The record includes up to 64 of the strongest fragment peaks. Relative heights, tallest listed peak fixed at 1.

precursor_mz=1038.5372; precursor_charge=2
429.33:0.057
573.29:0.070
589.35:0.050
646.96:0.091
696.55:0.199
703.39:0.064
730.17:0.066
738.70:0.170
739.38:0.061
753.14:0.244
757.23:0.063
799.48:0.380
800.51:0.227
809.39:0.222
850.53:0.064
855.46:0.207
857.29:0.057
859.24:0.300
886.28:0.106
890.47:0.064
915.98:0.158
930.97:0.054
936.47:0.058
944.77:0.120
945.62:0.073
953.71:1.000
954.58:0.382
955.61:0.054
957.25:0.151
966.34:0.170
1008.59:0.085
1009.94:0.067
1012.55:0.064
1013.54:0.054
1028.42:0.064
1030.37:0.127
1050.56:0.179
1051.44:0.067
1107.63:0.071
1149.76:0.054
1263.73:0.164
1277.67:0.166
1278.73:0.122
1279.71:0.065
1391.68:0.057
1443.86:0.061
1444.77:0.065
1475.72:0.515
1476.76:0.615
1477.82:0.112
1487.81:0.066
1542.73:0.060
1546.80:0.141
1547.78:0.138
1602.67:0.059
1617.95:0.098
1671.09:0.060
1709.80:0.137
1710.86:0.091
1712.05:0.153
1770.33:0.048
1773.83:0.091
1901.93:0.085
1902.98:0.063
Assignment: GIPVYAPNDVNHPLWIDR (near certain)
Cleavages seen: 11 of 17; Specificity: one end was not made by the enzyme; Stretches of unproven order: P3-V4, P7-D9, P13-L14, W15-D17
What each peak is: 953.71 y16(2+), 1475.72 y12, 799.48 y6, 800.51 y6 M+1, 855.46 y14(2+), 1050.56 y8, 738.70 y12(2+), 1277.67 b12, 1546.80 y13, 1547.78 y13 M+1, 1709.80 y14, 1030.37 precursor-17(2+), 1278.73 b12 M+1, 1710.86 y14 M+1, 1901.93 b17, 1008.59 b10-18, 573.29 a6, 1051.44 y8 M+1, 1009.94 y17(2+), 1487.81 b14, 1902.98 b17 M+1, 936.47 y7, 1149.76 y9, 589.35 y4

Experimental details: The protein sample was treated with trypsin for digestion. The experiment used CID for fragmentation. MS2 resolution: low (0.5 m/z tolerance).